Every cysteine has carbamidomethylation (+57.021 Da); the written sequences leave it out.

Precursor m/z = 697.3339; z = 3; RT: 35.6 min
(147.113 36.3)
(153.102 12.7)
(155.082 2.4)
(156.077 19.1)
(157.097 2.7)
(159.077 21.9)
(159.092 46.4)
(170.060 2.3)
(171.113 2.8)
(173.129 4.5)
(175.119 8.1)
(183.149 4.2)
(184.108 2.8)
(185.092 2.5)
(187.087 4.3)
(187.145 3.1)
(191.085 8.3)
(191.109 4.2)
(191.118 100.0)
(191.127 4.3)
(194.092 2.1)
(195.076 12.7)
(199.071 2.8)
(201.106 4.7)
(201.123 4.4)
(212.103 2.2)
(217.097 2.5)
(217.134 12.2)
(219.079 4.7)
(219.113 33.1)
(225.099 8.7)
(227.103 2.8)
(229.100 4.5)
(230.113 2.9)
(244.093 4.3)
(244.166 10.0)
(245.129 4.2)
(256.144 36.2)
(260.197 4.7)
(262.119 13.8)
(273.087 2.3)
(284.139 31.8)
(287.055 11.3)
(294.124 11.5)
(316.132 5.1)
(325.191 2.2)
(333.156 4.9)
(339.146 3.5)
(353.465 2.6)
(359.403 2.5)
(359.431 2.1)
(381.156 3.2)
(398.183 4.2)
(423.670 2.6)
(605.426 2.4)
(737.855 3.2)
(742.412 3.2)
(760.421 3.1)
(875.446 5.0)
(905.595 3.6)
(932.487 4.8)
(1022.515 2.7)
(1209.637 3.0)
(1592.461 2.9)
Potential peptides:
#1 AFNPWPMSHFDVAENSIK	90%
Modified residues: none
Chemical formula: C96H136N24O27S
Monoisotopic mass: 2088.9727 Da
Protein match: Methionyl-tRNA formyltransferase (fmt, A0AAW4BF20)
Neutral mass: 2088.980 Da
What each peak is:
ion	m/z
y1	147.113
W immonium	159.092
internal VA	171.113
internal SI-28	173.129
internal NP-28	184.108
internal MS-28	191.085
a2	191.118
internal PM-28	201.106
internal SI	201.123
internal NP	212.103
internal MS	219.079
b2	219.113
internal SH	225.099
internal PM	229.100
internal EN	244.093
internal PW-28	256.144
y2	260.197
internal FN	262.119
internal PW	284.139
b3-17	316.132
b3	333.156
internal NPW	398.183
y13^2	737.855
y7-18	742.412
y7	760.421
y8	875.446
y9	1022.515

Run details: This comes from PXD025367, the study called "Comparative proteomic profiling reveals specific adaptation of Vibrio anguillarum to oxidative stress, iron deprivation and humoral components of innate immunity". organism=Vibrio anguillarum. Digestion protease: trypsin. Fragment spectra were generated by HCD and measured on Q Exactive.